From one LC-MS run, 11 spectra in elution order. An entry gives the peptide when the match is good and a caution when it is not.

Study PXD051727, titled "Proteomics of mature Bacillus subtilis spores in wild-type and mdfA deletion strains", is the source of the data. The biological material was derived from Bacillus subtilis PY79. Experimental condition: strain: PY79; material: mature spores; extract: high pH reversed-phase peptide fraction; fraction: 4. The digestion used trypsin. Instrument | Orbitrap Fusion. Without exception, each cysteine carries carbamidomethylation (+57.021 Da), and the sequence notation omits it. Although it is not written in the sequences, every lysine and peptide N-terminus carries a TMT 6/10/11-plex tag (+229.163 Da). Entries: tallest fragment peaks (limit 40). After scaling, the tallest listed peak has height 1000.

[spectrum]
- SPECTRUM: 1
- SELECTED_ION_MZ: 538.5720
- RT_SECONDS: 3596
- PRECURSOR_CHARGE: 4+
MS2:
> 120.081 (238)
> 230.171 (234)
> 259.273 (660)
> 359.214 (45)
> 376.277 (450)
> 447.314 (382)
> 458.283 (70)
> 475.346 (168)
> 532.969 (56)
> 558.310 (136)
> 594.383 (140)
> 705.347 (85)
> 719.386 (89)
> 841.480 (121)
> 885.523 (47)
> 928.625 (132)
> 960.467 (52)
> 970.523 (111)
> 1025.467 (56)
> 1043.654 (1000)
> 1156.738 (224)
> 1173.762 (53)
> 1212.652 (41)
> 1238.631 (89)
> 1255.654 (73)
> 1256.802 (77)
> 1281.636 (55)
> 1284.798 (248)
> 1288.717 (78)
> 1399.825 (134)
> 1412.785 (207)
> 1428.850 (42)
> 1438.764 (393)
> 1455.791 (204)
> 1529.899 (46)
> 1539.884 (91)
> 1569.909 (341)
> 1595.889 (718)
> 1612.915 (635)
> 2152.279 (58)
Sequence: EVLKDIQN(+0.98)GTFAK 95%
Protein: Ketol-acid reductoisomerase (NADP(+)) (ilvC, P37253) | Protein positions: 276-288
Peak annotations:
120.081	imm. F
230.171	tag ion
359.214	b1
376.277	y1
447.314	y2
458.283	b2
594.383	y3
928.625	b4
1043.654	b5
1156.738	b6
1256.802	a7
1284.798	b7
1399.825	b8
1539.884	b10-H2O

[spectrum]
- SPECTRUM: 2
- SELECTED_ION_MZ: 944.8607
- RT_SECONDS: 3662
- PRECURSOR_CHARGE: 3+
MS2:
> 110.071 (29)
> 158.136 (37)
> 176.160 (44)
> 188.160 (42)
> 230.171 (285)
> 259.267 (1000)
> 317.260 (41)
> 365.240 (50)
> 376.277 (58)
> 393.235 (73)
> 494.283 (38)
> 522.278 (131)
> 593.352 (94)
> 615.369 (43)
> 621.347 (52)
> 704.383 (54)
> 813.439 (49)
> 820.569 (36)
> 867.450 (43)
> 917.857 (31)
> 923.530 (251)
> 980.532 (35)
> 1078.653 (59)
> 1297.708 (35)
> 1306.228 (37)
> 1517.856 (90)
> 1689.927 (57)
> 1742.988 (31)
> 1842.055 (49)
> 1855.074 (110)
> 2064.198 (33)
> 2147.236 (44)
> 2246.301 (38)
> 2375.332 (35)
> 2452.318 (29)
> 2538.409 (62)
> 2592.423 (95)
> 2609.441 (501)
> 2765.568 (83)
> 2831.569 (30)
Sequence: YEVM(+15.99)YIIRPNIDEESKK as its M+2 isotope 90%
Protein: Small ribosomal subunit protein bS6 (rpsF, P21468) | Protein positions: 4-20
Peak annotations:
230.171	tag ion
365.240	a1
376.277	y1
393.235	b1
494.283	a2
522.278	b2
593.352	a3
621.347	b3
704.383	b4-CH4SO
820.569	y3
867.450	b5-CH4SO
980.532	b6-CH4SO
1078.653	y5
1517.856	y9

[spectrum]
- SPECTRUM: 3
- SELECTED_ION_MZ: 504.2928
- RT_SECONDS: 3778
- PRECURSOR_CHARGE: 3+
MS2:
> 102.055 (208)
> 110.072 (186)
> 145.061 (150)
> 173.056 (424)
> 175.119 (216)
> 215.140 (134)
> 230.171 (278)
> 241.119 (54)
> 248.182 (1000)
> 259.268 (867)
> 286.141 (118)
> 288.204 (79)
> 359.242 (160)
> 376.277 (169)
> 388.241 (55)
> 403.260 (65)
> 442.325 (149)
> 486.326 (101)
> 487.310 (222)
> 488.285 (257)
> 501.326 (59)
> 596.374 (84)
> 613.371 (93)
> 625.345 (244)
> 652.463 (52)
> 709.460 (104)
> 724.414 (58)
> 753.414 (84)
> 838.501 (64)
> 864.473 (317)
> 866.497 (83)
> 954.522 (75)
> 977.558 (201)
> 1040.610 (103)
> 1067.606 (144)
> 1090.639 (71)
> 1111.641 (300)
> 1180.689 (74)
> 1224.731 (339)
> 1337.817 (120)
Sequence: LVPLAEQGADLR 35% / none of these 65%
Peak annotations:
102.055	imm. E
175.119	y1
230.171	tag ion
288.204	y2
442.325	b2
652.463	b4
1090.639	b9-H2O

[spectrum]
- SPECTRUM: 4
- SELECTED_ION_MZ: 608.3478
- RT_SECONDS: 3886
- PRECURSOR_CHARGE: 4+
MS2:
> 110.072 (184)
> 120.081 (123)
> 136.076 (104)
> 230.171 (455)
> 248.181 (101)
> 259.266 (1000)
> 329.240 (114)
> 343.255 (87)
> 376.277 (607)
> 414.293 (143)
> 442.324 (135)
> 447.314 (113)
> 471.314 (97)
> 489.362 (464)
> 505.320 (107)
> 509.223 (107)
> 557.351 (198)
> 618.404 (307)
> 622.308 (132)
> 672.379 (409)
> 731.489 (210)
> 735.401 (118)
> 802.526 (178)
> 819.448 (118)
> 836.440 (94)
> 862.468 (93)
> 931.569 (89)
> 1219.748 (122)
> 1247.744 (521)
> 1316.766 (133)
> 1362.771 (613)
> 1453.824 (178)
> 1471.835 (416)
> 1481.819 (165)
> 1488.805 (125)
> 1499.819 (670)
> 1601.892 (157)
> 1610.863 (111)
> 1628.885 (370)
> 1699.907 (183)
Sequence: VLN(+0.98)DFAKN(+0.98)HEALEIK 95%
Protein: Large ribosomal subunit protein uL10 (rplJ, P42923) | Protein positions: 95-109
Peak annotations:
110.072	imm. H
120.081	imm. F
230.171	tag ion
329.240	b1
376.277	y1
442.324	b2
489.362	y2
557.351	b3
618.404	y3
672.379	b4
731.489	y4
802.526	y5
819.448	b5
931.569	y6
1219.748	a7
1247.744	b7
1362.771	b8
1471.835	a9
1481.819	b9-H2O
1499.819	b9
1610.863	b10-H2O
1628.885	b10
1699.907	b11

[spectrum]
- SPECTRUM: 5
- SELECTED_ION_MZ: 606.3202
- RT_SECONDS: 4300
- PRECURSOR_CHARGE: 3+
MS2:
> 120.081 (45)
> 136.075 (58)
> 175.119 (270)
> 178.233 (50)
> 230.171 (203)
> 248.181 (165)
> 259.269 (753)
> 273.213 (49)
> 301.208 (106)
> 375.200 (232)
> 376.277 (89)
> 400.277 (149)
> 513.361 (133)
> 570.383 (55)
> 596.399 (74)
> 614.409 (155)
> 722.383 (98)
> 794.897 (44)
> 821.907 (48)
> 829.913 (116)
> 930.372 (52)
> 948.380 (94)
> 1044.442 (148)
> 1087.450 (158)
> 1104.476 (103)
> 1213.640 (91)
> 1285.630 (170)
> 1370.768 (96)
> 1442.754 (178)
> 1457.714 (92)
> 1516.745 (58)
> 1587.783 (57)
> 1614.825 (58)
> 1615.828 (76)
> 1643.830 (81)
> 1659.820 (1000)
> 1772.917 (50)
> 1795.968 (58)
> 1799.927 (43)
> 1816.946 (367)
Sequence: AVITVPAYFNDAER and a sodium ion in place of a proton (+21.982 Da), position not fixed by the fragments 90%
Protein: Chaperone protein DnaK (dnaK, P17820) | Protein positions: 112-125
Peak annotations:
120.081	imm. F
136.075	imm. Y
175.119	y1
230.171	tag ion
273.213	a1
301.208	b1
375.200	y3
400.277	b2
513.361	b3
596.399	b4-H2O
614.409	b4
1087.450	y9-NH3
1104.476	y9
1442.754	b11
1516.745	y13
1816.946	parent

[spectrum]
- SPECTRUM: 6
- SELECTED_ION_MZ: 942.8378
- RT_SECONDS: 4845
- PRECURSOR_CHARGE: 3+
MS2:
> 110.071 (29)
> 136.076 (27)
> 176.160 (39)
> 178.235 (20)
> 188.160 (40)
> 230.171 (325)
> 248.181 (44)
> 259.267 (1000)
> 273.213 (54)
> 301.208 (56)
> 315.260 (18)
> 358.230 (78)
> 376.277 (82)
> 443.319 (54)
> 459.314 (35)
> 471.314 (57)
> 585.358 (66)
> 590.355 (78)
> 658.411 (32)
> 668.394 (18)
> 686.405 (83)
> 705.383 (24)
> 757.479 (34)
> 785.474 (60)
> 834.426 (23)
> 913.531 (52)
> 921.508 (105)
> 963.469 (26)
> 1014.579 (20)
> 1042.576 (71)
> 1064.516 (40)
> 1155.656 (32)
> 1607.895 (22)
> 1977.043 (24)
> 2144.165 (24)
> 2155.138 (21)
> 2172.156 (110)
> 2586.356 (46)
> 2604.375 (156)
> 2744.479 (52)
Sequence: AGINTVQELANKTEEDMM(+15.99)K as its M+1 isotope 50% / AGINTVQELANKTEEDM(+15.99)MK as its M+1 isotope 45%
These differ only in where the modification sits.
Protein: DNA-directed RNA polymerase subunit alpha (rpoA, P20429) | Protein positions: 269-287
Peak annotations (first sequence):
230.171	tag ion
273.213	a1
301.208	b1
358.230	b2
376.277	y1
443.319	a3
459.314	y2-CH4SO
471.314	b3
585.358	b4
590.355	y3-CH4SO
658.411	a5
668.394	b5-H2O
686.405	b5
705.383	y4-CH4SO
757.479	a6
785.474	b6
834.426	y5-CH4SO
913.531	b7
963.469	y6-CH4SO
1014.579	a8
1042.576	b8
1064.516	y7-CH4SO
1155.656	b9
1977.043	y13-CH4SO
2144.165	a16
2155.138	b16-NH3
2172.156	b16

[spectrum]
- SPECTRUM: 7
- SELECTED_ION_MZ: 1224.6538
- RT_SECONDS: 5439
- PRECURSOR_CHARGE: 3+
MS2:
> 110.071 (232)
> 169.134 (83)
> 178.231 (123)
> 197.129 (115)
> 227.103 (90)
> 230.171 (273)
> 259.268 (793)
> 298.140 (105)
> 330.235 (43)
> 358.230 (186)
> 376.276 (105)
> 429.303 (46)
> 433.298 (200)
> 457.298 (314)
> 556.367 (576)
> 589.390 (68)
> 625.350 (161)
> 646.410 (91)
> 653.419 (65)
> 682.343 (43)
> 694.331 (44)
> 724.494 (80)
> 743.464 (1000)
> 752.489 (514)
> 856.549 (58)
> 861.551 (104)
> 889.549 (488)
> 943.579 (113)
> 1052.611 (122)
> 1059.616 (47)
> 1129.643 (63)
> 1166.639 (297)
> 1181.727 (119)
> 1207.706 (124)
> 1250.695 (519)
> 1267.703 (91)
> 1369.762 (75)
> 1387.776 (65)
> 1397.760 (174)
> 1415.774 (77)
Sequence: QVVPVHYNTFPVIEQDPEAFADSLPGGVGK as its M+3 isotope 98%
Protein: UPF0173 metal-dependent hydrolase YtkL (ytkL, Q795U4) | Protein positions: 188-217
Peak annotations:
110.071	imm. H
169.134	int. VP-CO
197.129	int. VP
227.103	int. PE
230.171	tag ion
298.140	int. PEA
330.235	a1
358.230	b1
376.276	y1
429.303	a2
433.298	y2
457.298	b2
556.367	b3
589.390	y4
625.350	b9-H2O^2+
646.410	y5
653.419	b4
682.343	int. PVIEQD
724.494	a5
743.464	y6
752.489	b5
856.549	y7
861.551	a6
889.549	b6
943.579	y8
1052.611	b7
1129.643	y10
1267.703	b9

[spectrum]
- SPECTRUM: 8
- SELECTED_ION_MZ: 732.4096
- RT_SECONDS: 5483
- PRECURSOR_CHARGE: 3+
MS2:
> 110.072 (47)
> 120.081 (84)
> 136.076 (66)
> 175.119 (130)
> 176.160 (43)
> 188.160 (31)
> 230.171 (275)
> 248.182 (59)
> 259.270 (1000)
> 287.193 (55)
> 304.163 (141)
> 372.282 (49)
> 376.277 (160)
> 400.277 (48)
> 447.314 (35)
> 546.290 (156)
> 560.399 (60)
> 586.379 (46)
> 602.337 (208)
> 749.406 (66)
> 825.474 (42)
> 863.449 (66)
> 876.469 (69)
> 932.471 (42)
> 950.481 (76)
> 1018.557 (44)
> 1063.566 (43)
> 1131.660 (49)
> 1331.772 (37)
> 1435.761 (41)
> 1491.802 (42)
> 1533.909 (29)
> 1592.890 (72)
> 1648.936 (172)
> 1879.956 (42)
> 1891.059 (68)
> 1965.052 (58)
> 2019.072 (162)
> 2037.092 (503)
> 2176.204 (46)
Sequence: GISDFNSILKDIEER as its M+1 isotope 99%
Protein: Enoyl-[acyl-carrier-protein] reductase [NADH] FabI (fabI, P54616) | Protein positions: 201-215
Peak annotations:
120.081	imm. F
175.119	y1
230.171	tag ion
287.193	b1
304.163	y2
372.282	a2
400.277	b2
546.290	y4
586.379	int. LKD
602.337	b4
749.406	b5
863.449	b6
932.471	b7-H2O
950.481	b7
1063.566	b8
1131.660	y7
1331.772	y9
1533.909	b10
1592.890	y11
1648.936	b11
1891.059	b13

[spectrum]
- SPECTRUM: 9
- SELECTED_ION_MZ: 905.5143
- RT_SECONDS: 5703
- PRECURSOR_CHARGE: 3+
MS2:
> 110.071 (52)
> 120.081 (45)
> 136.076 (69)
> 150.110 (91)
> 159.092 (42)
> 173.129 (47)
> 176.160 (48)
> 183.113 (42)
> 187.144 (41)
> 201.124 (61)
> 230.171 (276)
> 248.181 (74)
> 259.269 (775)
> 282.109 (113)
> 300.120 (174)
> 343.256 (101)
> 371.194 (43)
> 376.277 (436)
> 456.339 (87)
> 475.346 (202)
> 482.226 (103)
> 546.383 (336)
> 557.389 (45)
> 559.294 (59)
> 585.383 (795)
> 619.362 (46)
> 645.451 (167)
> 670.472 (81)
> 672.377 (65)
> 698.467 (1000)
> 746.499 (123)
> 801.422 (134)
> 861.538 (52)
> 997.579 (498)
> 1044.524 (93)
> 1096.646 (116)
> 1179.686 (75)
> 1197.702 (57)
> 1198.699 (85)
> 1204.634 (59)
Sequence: LLEIPSDVTVTLNDNN(+0.98)TVAVK 65% / LLEIPSDVTVTLN(+0.98)DNNTVAVK 20% / LLEIPSDVTVTLNDN(+0.98)NTVAVK 10%
These differ only in where the modification sits.
Protein: Large ribosomal subunit protein uL6 (rplF, P46898) | Protein positions: 8-28
Peak annotations (first sequence):
173.129	int. VT-CO
183.113	int. VT-H2O
201.124	int. VT
230.171	tag ion
282.109	int. PSD-H2O
300.120	int. PSD
343.256	b1
376.277	y1
456.339	b2
475.346	y2
546.383	y3
557.389	a3
585.383	b3
645.451	y4
670.472	a4
698.467	b4
746.499	y5
997.579	b7
1096.646	b8
1179.686	b9-H2O
1197.702	b9
1204.634	y9

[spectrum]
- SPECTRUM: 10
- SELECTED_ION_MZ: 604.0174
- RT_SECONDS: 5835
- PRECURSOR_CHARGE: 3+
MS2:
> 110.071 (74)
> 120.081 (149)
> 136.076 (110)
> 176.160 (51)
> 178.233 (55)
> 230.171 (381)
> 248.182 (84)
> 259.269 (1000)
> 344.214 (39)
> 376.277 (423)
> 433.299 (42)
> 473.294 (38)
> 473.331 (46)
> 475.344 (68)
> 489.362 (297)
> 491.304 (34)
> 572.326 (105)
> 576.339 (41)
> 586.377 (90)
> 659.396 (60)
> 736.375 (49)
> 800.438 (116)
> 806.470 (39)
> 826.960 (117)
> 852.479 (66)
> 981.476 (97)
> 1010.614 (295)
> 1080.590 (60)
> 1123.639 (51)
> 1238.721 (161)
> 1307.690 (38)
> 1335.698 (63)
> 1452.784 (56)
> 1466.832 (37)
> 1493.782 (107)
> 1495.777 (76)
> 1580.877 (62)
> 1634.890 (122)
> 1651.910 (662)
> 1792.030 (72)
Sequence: no peptide assigned

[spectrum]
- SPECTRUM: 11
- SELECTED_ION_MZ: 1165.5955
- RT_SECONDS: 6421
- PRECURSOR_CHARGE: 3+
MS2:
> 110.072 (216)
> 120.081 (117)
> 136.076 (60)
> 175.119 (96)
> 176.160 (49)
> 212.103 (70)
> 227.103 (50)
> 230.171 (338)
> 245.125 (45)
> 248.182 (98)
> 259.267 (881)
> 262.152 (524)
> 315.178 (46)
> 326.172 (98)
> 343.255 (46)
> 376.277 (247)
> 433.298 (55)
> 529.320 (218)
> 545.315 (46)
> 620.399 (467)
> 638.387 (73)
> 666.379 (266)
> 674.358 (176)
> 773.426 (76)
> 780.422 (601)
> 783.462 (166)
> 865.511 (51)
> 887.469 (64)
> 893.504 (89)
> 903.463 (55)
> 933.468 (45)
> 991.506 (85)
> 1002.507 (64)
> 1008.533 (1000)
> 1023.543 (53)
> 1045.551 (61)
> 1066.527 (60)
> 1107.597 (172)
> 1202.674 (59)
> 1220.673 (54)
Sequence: ESVEVNN(+0.98)FVPEYLTFDAEKLEGTFTR as its M+1 isotope 55% / none of these 45%
Peak annotations:
120.081	imm. F
136.076	imm. Y
175.119	y1
230.171	tag ion
545.315	b3
674.358	b4
773.426	b5
887.469	b6